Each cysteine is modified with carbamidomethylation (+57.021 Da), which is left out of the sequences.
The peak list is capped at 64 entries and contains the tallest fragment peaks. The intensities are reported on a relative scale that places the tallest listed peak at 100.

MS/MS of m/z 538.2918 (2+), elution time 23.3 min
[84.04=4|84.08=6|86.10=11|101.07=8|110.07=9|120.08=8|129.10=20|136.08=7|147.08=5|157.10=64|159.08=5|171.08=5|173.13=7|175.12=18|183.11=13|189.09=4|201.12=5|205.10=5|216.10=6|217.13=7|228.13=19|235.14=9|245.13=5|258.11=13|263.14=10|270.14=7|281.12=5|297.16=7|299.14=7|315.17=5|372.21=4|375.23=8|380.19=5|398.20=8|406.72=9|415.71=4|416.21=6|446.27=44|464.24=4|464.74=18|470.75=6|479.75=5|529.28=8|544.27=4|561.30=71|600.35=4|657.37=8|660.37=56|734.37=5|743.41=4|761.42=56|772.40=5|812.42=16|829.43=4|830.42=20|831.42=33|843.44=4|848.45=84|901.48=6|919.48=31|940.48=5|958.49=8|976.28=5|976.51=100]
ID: VGASTVDATVR, 0.99
PTMs: none; Formula: C44H78N14O17; Theoretical neutral mass: 1074.5669 Da; Precursor error: +2.0 ppm; Matched intensity: 74%; Protein match: Uncharacterized protein (TGME49_269290, S8GIN8); Organism: Toxoplasma gondii; Precursor neutral mass: 1074.569 Da; Stretches of unproven order: T9-V10
Matched peaks: 129.10 a2; 157.10 b2; 159.08 int. AS; 171.08 int. ST-H2O; 173.13 int. TV-CO; 175.12 y1; 183.11 int. TV-H2O; 189.09 int. ST; 201.12 int. TV; 216.10 int. GAS; 228.13 b3; 297.16 b4-H2O; 315.17 b4; 372.21 y7-H2O 2+; 375.23 y3; 398.20 b5-H2O; 416.21 b5; 446.27 y4; 479.75 y10-H2O 2+; 529.28 parent-H2O 2+; 544.27 y5-NH3; 561.30 y5; 660.37 y6; 743.41 y7-H2O; 761.42 y7; 831.42 y8-NH3; 848.45 y8; 919.48 y9; 958.49 y10-H2O; 976.51 y10

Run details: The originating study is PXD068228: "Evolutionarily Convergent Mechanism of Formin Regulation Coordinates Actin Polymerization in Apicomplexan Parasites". The sample was prepared from Toxoplasma gondii ME49. Experimental condition: strain: ME49; extract: in-gel tryptic digest. The peptides result from digestion with trypsin. Data were collected on Orbitrap Eclipse.